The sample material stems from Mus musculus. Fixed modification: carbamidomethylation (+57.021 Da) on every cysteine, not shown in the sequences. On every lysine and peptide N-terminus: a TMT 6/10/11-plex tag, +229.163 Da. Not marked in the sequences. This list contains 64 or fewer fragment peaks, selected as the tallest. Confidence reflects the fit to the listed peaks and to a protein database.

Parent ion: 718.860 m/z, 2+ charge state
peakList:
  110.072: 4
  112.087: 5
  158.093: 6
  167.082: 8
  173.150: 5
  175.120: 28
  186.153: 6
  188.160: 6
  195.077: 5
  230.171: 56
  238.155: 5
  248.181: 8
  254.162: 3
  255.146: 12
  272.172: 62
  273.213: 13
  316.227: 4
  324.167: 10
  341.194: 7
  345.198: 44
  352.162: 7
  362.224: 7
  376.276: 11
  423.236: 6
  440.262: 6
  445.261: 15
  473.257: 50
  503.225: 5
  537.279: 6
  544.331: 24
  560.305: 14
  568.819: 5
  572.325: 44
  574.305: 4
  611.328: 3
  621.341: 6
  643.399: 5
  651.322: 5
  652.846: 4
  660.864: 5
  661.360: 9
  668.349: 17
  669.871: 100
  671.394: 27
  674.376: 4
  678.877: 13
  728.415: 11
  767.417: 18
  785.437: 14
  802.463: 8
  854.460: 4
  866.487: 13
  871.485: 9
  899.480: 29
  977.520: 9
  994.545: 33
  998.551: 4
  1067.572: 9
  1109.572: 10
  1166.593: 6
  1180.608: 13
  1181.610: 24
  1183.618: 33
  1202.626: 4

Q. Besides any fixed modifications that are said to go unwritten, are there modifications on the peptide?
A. Yes, it bears phosphorylation on S9.

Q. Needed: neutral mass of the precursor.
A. 1435.705 Da, i.e. (m/z − 1.00728) × 2.

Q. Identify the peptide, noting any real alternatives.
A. {"DQVVGGNVS(+79.97)PR": "99%"}

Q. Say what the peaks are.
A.
immonium R-NH3	112.087
y1-NH3	158.093
y1	175.120
intact tag	230.171
y2-H2O	254.162
y2-NH3	255.146
y2	272.172
y3-H3PO4	341.194
b1	345.198
y4-H3PO4	440.262
a2	445.261
b2	473.257
a3	544.331
b3	572.325
y6-H3PO4	611.328
a4	643.399
y7-H3PO4	668.349
parent-H3PO4^2+	669.871
b4	671.394
b5	728.415
b6	785.437
y9-H3PO4	866.487
a7	871.485
b7	899.480
y10-H3PO4	994.545
b8	998.551
b9-H3PO4	1067.572

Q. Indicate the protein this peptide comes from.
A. Zinc finger protein 318 (Znf318, Q99PP2), residues 2198 to 2208.